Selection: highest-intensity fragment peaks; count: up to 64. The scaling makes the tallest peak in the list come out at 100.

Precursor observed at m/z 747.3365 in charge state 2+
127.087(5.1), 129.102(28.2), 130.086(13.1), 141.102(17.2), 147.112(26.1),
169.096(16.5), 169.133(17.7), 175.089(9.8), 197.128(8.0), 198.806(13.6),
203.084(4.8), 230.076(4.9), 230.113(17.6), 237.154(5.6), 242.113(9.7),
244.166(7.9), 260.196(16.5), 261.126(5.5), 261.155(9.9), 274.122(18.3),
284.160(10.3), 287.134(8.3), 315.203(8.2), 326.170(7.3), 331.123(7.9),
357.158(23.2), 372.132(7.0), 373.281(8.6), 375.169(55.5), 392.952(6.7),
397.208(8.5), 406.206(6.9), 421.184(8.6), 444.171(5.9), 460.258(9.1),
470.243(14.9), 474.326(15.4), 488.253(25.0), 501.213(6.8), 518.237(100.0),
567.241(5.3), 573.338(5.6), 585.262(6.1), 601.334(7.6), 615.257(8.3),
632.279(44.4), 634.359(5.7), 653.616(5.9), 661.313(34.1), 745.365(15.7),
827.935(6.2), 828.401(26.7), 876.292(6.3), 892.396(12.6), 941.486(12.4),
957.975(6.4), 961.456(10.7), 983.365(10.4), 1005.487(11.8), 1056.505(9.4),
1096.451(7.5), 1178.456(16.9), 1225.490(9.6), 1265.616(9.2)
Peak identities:
y1 +K: 147.112
y2 +N: 261.155
y3 +C[+57.0215]: 421.184
y4 +P: 518.237
y5 +N: 632.279
y6 +I: 745.365
y7 +M[+15.9949]: 892.396
y8 +L: 1005.487
y1-H2O: 129.102
y1-NH3: 130.086
y4-NH3: 501.213
y5-NH3: 615.257
y7-CH4SO: 828.401
y8-CH4SO: 941.486
y9-CH4SO: 1056.505
b3-H2O: 242.113
int TND: 331.123
int NPC[+57.0215]: 372.132
int M[+15.9949]IN: 375.169
int LM[+15.9949]IN: 488.253
Best hit: GTTNDLM[+15.9949]INPC[+57.0215]NK
Probability correct: 99%
Error: -4.4 ppm
Matched intensity: 49%
Cleavages seen: 8 of 12
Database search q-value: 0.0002
Observed mass: 1492.658 Da
Stretches of unproven order: G1-D5

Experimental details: The sample material stems from Schistosoma mansoni. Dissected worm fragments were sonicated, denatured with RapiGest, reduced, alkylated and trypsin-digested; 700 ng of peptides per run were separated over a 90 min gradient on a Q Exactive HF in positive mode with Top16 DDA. Recorded for this sample: material: esophageal fragment of adult worm; time: adult, 45 days after mouse infection. Proteins were proteolysed with trypsin. Spectra from Q Exactive HF.